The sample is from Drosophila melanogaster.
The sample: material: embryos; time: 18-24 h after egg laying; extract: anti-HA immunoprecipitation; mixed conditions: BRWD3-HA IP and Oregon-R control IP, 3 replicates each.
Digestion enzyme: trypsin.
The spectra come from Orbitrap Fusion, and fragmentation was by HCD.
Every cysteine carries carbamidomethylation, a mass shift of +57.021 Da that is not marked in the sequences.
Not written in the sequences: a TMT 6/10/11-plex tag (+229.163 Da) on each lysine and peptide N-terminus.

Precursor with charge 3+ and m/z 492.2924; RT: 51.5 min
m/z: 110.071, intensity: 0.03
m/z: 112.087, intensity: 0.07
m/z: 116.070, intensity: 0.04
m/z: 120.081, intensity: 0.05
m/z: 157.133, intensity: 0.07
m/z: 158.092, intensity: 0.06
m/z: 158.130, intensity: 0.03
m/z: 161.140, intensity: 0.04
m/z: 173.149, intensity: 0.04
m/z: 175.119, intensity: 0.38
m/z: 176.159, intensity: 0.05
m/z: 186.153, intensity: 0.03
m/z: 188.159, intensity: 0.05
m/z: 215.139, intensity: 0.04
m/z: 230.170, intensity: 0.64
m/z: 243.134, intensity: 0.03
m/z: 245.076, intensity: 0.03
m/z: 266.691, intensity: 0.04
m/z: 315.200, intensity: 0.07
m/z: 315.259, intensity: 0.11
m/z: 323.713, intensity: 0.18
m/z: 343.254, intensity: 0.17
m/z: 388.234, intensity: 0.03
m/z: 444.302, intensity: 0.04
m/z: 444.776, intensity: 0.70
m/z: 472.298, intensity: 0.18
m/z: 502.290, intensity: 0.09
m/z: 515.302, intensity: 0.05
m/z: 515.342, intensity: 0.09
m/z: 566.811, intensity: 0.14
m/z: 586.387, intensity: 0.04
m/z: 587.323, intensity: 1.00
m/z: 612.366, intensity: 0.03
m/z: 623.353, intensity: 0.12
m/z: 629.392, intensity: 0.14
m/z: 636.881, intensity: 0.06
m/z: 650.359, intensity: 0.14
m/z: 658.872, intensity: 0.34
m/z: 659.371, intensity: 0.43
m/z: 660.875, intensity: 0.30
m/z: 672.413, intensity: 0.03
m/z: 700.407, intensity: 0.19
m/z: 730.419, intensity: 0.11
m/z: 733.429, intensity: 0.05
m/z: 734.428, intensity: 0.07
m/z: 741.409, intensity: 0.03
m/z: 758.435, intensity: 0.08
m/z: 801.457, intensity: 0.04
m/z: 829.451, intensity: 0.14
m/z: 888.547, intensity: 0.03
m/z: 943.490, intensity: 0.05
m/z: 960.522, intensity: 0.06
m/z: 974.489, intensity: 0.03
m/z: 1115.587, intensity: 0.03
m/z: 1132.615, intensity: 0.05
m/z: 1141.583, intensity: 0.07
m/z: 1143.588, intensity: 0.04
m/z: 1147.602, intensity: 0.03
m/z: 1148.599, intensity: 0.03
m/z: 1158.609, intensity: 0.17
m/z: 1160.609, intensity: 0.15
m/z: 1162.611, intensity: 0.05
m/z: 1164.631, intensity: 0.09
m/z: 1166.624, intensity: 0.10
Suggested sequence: IEDLENKR
Match probability: 99%
Alternative assignments: nothing close
Formula: C58[13C]8H113N15[15N]2O20
Calculated monoisotopic mass: 1473.8557 Da
Precursor error: -0.2 ppm
Intensity explained: 61%
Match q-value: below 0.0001
Source protein: Myosin heavy chain, non-muscle (zip, Q99323)
Location: 1583-1590
Measured neutral mass: 1473.855 Da
Fragment ions:
m/z: 110.071, intensity: 0.03, label: n/a
m/z: 112.087, intensity: 0.07, label: imm(R-NH3)
m/z: 116.070, intensity: 0.04, label: n/a
m/z: 120.081, intensity: 0.05, label: n/a
m/z: 157.133, intensity: 0.07, label: n/a
m/z: 158.092, intensity: 0.06, label: y1-NH3
m/z: 158.130, intensity: 0.03, label: n/a
m/z: 161.140, intensity: 0.04, label: n/a
m/z: 173.149, intensity: 0.04, label: n/a
m/z: 175.119, intensity: 0.38, label: y1
m/z: 176.159, intensity: 0.05, label: n/a
m/z: 186.153, intensity: 0.03, label: n/a
m/z: 188.159, intensity: 0.05, label: n/a
m/z: 215.139, intensity: 0.04, label: internal LE-CO
m/z: 230.170, intensity: 0.64, label: cleaved tag
m/z: 243.134, intensity: 0.03, label: internal LE
m/z: 245.076, intensity: 0.03, label: internal ED
m/z: 266.691, intensity: 0.04, label: y2++
m/z: 315.200, intensity: 0.07, label: y3-NH3++
m/z: 315.259, intensity: 0.11, label: a1
m/z: 323.713, intensity: 0.18, label: y3++
m/z: 343.254, intensity: 0.17, label: b1
m/z: 388.234, intensity: 0.03, label: y4++
m/z: 444.302, intensity: 0.04, label: a2
m/z: 444.776, intensity: 0.70, label: y5++
m/z: 472.298, intensity: 0.18, label: b2
m/z: 502.290, intensity: 0.09, label: y6++
m/z: 515.302, intensity: 0.05, label: n/a
m/z: 515.342, intensity: 0.09, label: n/a
m/z: 566.811, intensity: 0.14, label: y7++
m/z: 586.387, intensity: 0.04, label: n/a
m/z: 587.323, intensity: 1.00, label: b3
m/z: 612.366, intensity: 0.03, label: n/a
m/z: 623.353, intensity: 0.12, label: n/a
m/z: 629.392, intensity: 0.14, label: y3-NH3
m/z: 636.881, intensity: 0.06, label: n/a
m/z: 650.359, intensity: 0.14, label: n/a
m/z: 658.872, intensity: 0.34, label: n/a
m/z: 659.371, intensity: 0.43, label: n/a
m/z: 660.875, intensity: 0.30, label: n/a
m/z: 672.413, intensity: 0.03, label: a4
m/z: 700.407, intensity: 0.19, label: b4
m/z: 730.419, intensity: 0.11, label: n/a
m/z: 733.429, intensity: 0.05, label: n/a
m/z: 734.428, intensity: 0.07, label: n/a
m/z: 741.409, intensity: 0.03, label: n/a
m/z: 758.435, intensity: 0.08, label: y4-NH3
m/z: 801.457, intensity: 0.04, label: a5
m/z: 829.451, intensity: 0.14, label: b5
m/z: 888.547, intensity: 0.03, label: y5
m/z: 943.490, intensity: 0.05, label: b6
m/z: 960.522, intensity: 0.06, label: n/a
m/z: 974.489, intensity: 0.03, label: n/a
m/z: 1115.587, intensity: 0.03, label: y7-NH3
m/z: 1132.615, intensity: 0.05, label: y7
m/z: 1141.583, intensity: 0.07, label: n/a
m/z: 1143.588, intensity: 0.04, label: n/a
m/z: 1147.602, intensity: 0.03, label: n/a
m/z: 1148.599, intensity: 0.03, label: n/a
m/z: 1158.609, intensity: 0.17, label: n/a
m/z: 1160.609, intensity: 0.15, label: n/a
m/z: 1162.611, intensity: 0.05, label: n/a
m/z: 1164.631, intensity: 0.09, label: n/a
m/z: 1166.624, intensity: 0.10, label: n/a